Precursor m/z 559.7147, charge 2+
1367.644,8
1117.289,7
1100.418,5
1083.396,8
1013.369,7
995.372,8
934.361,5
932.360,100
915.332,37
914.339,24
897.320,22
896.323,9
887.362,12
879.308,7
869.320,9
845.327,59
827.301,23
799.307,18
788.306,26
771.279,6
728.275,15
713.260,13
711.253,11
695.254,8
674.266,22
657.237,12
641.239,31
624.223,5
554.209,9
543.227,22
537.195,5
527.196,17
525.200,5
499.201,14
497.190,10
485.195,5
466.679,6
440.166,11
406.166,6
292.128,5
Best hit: DASGNMHNSW
Confidence in the match: 99%
Competing matches: none close
Modifications: none | Monoisotopic mass: 1117.4247 Da | Precursor mass error: -8.8 ppm | Matched intensity: 66% | Bonds covered: 8 of 9 | Residues whose order the peaks leave open: D1-A2
Assigned peaks: y2 (292.128) | y3 (406.166) | internal GNMH (440.166) | y8++ (466.679) | internal NMHN (497.190) | y4 (543.227) | y5-NH3 (657.237) | y5 (674.266) | b7-H2O (695.254) | b7 (713.260) | y6-NH3 (771.279) | y6 (788.306) | a8 (799.307) | b8 (827.301) | y7 (845.327) | b9-H2O (896.323) | b9 (914.339) | y8-NH3 (915.332) | y8 (932.360)

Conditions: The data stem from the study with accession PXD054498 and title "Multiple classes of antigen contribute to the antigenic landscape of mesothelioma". Sample: Homo sapiens. The samples were not digested with a protease. Data were collected on Bruker Daltonics timsTOF series.